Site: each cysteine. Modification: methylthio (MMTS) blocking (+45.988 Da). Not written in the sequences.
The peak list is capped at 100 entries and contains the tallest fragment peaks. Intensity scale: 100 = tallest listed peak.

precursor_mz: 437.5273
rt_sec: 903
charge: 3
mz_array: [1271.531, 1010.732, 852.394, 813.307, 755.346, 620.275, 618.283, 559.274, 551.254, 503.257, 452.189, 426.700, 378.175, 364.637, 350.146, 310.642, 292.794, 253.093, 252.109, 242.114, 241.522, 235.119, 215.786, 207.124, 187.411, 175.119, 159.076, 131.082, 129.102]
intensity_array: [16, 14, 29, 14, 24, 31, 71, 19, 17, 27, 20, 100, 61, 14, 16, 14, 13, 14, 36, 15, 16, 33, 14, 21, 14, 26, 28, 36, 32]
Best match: ASANDPHDAAADR (almost certain, 99%)
PTMs: none
Theoretical neutral mass: 1309.5647 Da
Precursor error: -3.5 ppm
Share of listed intensity explained: 66%
Bonds covered: 7 of 12
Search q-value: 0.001
Precursor neutral mass: 1309.560 Da
Assigned peaks:
- 175.12: y1 +R
- 503.26: y5
- 618.28: y6 +D
- 755.35: y7 +H
- 378.18: y7^2
- 852.39: y8 +P
- 426.70: y8^2
- 620.28: y12^2
- 159.08: b2 +AS
- 131.08: a2
- 207.12: PH-CO internal
- 235.12: PH internal
- 253.09: HD internal
- 350.15: DPH internal

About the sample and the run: Sample organism: Marchantia polymorpha. Enzyme used for proteolysis: trypsin. Spectra were acquired by HCD fragmentation; the instrument was Orbitrap Exploris 480.